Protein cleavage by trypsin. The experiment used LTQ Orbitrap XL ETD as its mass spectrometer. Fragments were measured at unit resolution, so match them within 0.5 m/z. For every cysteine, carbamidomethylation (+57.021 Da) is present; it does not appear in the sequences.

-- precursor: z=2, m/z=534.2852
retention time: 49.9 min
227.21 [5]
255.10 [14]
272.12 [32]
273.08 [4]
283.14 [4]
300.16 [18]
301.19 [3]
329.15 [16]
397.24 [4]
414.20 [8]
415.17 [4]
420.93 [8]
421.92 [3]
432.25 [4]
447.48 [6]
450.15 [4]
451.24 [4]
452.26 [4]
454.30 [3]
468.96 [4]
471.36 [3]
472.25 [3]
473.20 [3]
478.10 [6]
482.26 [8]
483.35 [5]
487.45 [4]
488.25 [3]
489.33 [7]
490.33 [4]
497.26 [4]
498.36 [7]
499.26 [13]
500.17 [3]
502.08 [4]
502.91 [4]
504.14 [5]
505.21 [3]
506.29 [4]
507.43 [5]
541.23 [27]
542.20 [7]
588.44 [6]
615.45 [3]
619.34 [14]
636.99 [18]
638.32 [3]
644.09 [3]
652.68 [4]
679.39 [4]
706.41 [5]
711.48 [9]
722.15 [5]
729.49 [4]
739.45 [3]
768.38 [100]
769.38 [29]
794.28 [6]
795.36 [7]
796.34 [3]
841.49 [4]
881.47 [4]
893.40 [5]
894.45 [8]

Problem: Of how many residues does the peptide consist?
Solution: 10 amino acid residues.

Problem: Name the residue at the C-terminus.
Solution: It is arginine (R).

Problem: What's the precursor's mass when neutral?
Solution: Result 1066.556 Da; calc: (m/z − 1.00728) × 2.

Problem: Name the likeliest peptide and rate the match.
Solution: WIGGLPDGPR
Confidence: 99%
Competing matches: -

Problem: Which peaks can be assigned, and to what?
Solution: 768.38 y8, 272.12 y2 or a2, 769.38 y8 13C, 541.23 y5, 300.16 b2, 329.15 y3 or a3, 255.10 y2-NH3, 499.26 a5, 711.48 y7, 414.20 b4, 542.20 y5 13C, 893.40 b9, 881.47 y9, 739.45 b7